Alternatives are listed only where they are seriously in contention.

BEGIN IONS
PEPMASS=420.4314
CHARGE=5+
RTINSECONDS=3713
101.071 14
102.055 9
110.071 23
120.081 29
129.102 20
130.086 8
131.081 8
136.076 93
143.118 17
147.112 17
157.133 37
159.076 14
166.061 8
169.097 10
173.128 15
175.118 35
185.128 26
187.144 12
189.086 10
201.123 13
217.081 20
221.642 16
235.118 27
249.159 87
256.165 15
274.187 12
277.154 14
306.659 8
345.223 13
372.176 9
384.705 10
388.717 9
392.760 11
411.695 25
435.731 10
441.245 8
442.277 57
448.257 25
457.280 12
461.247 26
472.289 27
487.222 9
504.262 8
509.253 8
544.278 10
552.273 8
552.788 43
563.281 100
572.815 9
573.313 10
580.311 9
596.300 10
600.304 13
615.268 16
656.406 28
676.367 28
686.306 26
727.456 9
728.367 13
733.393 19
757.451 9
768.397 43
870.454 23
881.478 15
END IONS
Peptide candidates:
1. LSENRLPAIPHHYQPAVR: confident, 99%
Monoisotopic mass: 2097.1232 Da
Intensity explained: 35%
Bonds covered: 11 of 17
Measured neutral mass: 2097.121 Da
Peaks accounted for: immonium Y = 136.076; y4 = 442.277; y9++ = 552.788; y1 = 175.118; immonium H = 110.071; y7 = 870.454; y6 = 733.393; y4++ = 221.642; b8 = 881.478; a2 = 173.128; immonium Q = 101.071; b2 = 201.123; y3 = 345.223; b5 = 600.304; y2 = 274.187; y7++ = 435.731; y9-NH3++ = 544.278; internal PHH = 372.176; immonium E = 102.055; internal SENR = 487.222; b8++ = 441.245; y8++ = 504.262

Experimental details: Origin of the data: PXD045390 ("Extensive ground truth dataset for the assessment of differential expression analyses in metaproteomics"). Proteolytic enzyme: trypsin. Fragment spectra were generated by HCD and measured on Orbitrap Exploris 480.